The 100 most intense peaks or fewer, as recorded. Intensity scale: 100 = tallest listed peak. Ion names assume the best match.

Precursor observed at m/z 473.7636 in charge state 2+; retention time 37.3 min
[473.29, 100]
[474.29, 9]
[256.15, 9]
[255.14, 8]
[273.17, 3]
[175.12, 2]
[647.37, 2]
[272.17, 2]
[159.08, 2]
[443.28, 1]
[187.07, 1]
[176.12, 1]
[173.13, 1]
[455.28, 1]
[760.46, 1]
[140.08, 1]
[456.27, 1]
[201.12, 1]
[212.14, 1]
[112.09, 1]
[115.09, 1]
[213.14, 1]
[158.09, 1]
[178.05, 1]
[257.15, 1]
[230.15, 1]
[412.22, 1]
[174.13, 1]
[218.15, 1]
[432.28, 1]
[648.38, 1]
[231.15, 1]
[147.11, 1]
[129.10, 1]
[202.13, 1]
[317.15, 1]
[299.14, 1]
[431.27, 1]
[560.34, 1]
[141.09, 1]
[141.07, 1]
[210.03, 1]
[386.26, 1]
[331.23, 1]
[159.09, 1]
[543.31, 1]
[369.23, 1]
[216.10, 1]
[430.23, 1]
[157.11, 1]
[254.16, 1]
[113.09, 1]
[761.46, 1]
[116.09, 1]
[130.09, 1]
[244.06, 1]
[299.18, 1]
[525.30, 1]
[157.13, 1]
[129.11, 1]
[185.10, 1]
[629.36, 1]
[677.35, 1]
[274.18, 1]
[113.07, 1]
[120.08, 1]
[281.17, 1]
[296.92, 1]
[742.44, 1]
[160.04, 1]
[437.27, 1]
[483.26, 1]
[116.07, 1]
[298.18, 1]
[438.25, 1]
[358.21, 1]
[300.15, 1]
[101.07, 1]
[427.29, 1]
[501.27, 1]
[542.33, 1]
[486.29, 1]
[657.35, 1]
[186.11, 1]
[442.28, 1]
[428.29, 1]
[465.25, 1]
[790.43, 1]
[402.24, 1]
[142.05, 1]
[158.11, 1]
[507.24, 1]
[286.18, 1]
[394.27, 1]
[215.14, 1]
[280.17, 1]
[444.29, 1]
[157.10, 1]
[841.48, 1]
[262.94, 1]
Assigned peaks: 147.11 [y1 +K], 218.15 [y2 +A], 331.23 [y3 +I], 432.28 [y4 +T], 560.34 [y5 +Q], 647.37 [y6 +S], 760.46 [y7 +L], 187.07 [b2 +DA], 300.15 [b3 +L], 129.10 [y1-H2O], 130.09 [y1-NH3], 201.12 [y2-NH3], 542.33 [y5-H2O], 543.31 [y5-NH3], 629.36 [y6-H2O], 742.44 [y7-H2O], 159.08 [a2], 465.25 [precursor-NH3^2], 101.07 [imm Q], 648.38 [y6 isotope], 761.46 [y7 isotope]
What it could be:
#1 DALSQTIAK [0.99]
Mods: none
Chemical formula: C40H71N11O15
Calculated mass: 945.5131 Da
Precursor mass error: -0.5 ppm
Matched intensity: 6%
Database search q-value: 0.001
Observed mass: 945.513 Da

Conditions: enzyme=trypsin. The spectra come from Q Exactive, and fragmentation was by HCD.